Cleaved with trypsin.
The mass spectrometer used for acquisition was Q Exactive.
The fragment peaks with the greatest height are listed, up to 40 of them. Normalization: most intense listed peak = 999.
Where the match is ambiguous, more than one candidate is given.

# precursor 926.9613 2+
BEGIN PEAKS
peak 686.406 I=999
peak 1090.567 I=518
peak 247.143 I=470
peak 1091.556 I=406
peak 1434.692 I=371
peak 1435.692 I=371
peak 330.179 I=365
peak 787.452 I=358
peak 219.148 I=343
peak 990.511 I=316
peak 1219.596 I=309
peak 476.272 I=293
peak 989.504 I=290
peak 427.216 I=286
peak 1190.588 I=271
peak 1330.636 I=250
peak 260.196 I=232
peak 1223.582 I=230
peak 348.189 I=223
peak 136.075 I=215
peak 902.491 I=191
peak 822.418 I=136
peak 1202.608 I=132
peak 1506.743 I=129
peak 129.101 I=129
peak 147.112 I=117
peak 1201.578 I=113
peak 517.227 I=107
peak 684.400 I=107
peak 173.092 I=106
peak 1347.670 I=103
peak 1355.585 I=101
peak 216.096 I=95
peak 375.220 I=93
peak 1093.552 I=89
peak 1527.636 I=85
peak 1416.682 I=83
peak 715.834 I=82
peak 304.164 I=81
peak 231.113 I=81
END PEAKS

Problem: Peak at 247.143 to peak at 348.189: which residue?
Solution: The two peaks differ by 101.046; this matches threonine (T), residue mass 101.048.

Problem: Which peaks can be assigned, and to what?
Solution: 147.112 = y1, 260.196 = y2, 375.220 = y3, 476.272 = y4, 686.406 = y6, 787.452 = y7, 902.491 = y8, 989.504 = y9, 1090.567 = y10, 1219.596 = y11, 1347.670 = y12, 1434.692 = y13, 247.143 = b2, 348.189 = b3, 129.101 = y1-H2O, 1201.578 = y11-H2O, 1330.636 = y12-NH3, 1416.682 = y13-H2O, 330.179 = b3-H2O, 219.148 = a2, 173.092 = internal TA, 216.096 = internal SQ, 427.216 = internal DTPL, 990.511 = y9 13C, 1435.692 = y13 13C

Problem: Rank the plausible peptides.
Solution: VFTASQETSDTPLTDLK
Match confidence: 0.99
Could also be: n/a

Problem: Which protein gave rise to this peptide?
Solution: SIAE (MEDL_35696, A0A8S3SU68), residues 135 to 151.

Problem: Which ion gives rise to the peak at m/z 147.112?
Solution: What appears at m/z 147.112 is y1, namely the last residue (K), charge 1+.

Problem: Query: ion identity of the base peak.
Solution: The signal at m/z 686.406 corresponds to y6, namely the last 6 residues (PLTDLK), charge 1+.

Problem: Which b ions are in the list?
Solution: b2 and b3.